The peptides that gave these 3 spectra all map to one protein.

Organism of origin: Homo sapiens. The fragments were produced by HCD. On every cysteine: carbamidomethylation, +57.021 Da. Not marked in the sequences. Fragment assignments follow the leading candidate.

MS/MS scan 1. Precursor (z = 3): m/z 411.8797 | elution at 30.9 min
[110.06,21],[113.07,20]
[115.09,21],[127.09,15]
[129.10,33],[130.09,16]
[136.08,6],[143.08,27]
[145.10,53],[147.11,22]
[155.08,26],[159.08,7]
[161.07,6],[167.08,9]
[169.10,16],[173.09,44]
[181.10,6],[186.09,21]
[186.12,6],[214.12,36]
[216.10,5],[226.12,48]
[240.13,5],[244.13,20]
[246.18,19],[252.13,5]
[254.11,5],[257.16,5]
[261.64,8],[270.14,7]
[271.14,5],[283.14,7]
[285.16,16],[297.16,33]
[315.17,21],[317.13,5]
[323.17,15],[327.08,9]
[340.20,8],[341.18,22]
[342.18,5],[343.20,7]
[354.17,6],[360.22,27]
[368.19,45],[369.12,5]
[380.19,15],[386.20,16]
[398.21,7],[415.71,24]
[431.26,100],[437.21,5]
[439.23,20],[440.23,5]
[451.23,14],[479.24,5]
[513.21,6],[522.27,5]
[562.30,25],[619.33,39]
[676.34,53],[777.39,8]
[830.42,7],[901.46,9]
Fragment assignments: {"115.09": "internal AA-CO", "129.10": "y1-H2O", "130.09": "y1-NH3", "143.08": "internal AA", "145.10": "a2", "147.11": "y1", "155.08": "b2-H2O", "159.08": "internal TG", "173.09": "b2", "186.09": "internal AN", "186.12": "internal NV-CO", "214.12": "internal NV", "226.12": "b3-H2O", "244.13": "b3", "246.18": "y2", "285.16": "internal ANV", "297.16": "b4-H2O", "315.17": "b4", "317.13": "internal MAN", "343.20": "y3-NH3", "360.22": "y3", "368.19": "b5-H2O", "380.19": "y8-H2O++", "386.20": "b5", "415.71": "y9-H2O++", "431.26": "y4", "439.23": "b6-H2O", "451.23": "y10-H2O++", "522.27": "y12-H2O++", "562.30": "y5", "619.33": "y6", "676.34": "y7", "777.39": "y8", "830.42": "y9-H2O", "901.46": "y10-H2O"}
Leading candidate: ATAAAATGGMANVK, very high, 99%

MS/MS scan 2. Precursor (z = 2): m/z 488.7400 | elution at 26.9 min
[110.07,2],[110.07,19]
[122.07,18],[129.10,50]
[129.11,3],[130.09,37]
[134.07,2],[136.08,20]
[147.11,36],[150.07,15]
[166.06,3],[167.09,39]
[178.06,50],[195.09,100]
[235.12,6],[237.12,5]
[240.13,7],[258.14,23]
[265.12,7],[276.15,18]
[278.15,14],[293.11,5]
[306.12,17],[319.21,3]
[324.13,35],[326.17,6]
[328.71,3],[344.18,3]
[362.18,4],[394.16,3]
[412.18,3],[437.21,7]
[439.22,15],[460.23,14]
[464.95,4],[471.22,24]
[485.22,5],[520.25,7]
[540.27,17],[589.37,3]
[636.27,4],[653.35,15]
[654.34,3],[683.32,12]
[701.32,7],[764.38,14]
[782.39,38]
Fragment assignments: {"110.07": "imm(H)", "129.10": "y1-H2O", "130.09": "y1-NH3", "136.08": "imm(Y)", "147.11": "y1", "167.09": "a2", "195.09": "b2", "237.12": "internal TY-CO", "258.14": "y2-H2O", "265.12": "internal TY", "276.15": "y2", "293.11": "internal YE", "306.12": "b3-H2O", "324.13": "b3", "326.17": "internal ELT-H2O", "344.18": "internal ELT", "394.16": "internal TYE", "437.21": "b4", "439.22": "y3", "460.23": "y7++", "520.25": "b5-H2O", "540.27": "y4", "653.35": "y5", "683.32": "b6-H2O", "701.32": "b6", "764.38": "y6-H2O", "782.39": "y6"}
Leading candidate: GHELTYEK, very high, 99%

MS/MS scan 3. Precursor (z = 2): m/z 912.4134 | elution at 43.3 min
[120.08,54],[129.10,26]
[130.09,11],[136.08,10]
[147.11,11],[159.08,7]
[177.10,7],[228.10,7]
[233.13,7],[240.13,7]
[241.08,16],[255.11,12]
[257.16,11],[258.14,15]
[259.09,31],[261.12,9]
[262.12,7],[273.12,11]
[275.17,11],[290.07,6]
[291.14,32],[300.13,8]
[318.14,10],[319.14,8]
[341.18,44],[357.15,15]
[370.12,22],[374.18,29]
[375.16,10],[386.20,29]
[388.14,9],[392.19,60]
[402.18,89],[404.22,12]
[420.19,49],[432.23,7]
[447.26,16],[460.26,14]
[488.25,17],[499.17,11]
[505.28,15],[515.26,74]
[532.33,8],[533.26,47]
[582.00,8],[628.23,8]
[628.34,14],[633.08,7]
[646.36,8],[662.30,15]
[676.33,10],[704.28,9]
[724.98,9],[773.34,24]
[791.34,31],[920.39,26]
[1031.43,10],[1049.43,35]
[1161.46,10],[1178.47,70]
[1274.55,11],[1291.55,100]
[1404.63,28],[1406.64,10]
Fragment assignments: {"120.08": "imm(F)", "129.10": "y1-H2O", "130.09": "y1-NH3", "147.11": "y1", "159.08": "b2", "241.08": "internal EE-H2O", "255.11": "b4-H2O", "257.16": "y2-H2O", "258.14": "y2-NH3", "259.09": "internal EE", "273.12": "b4", "275.17": "y2", "319.14": "internal GGGF", "370.12": "internal EEE-H2O", "386.20": "y3-H2O", "388.14": "internal EEE", "392.19": "a5", "402.18": "b5-H2O", "404.22": "y3", "420.19": "b5", "505.28": "a6", "515.26": "b6-H2O", "533.26": "b6", "628.34": "b7-H2O", "646.36": "b7", "662.30": "y5", "773.34": "y6-H2O", "791.34": "y6", "920.39": "y7", "1031.43": "y8-H2O", "1049.43": "y8", "1161.46": "y9-NH3", "1178.47": "y9", "1274.55": "y10-NH3", "1291.55": "b12", "1404.63": "y11"}
Leading candidate: TGGGFILEEEEEEEQK, very high, 99%

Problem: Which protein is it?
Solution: DNA repair protein complementing XP-A cells (XPA, P23025).

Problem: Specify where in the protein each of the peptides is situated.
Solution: ATAAAATGGMANVK (50-63), TGGGFILEEEEEEEQK (71-86), GHELTYEK (265-272).

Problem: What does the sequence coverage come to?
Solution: Coverage by residue: 38 of 273 (14%).